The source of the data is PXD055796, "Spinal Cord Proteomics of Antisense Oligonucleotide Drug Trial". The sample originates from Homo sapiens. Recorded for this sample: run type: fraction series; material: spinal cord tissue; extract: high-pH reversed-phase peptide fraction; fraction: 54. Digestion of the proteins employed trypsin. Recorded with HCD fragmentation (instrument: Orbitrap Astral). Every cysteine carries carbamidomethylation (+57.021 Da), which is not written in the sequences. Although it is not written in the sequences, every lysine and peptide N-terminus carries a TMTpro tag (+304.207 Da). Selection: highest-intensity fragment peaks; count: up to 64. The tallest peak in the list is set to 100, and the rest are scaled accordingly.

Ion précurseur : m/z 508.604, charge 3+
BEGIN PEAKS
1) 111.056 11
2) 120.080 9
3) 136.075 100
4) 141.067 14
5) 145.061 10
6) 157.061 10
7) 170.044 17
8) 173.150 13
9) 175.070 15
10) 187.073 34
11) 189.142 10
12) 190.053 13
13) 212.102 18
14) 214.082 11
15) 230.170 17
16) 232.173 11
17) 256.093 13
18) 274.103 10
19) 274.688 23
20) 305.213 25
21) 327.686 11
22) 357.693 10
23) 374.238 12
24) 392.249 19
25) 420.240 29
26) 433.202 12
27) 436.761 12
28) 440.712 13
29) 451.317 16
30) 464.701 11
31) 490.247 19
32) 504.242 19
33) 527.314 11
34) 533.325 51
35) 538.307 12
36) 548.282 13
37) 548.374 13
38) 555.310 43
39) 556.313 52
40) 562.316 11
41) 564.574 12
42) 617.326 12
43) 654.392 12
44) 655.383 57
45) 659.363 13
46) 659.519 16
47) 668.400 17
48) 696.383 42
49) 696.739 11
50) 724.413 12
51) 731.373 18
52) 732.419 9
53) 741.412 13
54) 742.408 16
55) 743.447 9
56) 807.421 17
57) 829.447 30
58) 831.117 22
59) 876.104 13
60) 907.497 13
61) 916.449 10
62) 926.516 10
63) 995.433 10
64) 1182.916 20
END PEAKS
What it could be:
1. DLYPNLAEER | 99%
Elemental formula: C61[13C]7H107N15[15N]2O22; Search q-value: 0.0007; Observed mass: 1522.790 Da; Order taken from the database: E8-R10
Peak assignments: 433.202 (y3), 504.242 (y4), 617.326 (y5), 731.373 (y6), 420.240 (b1), 533.325 (b2), 696.383 (b3), 907.497 (b5), 392.249 (a1), 668.400 (a3), 136.075 (Y immonium), 305.213 (intact tag)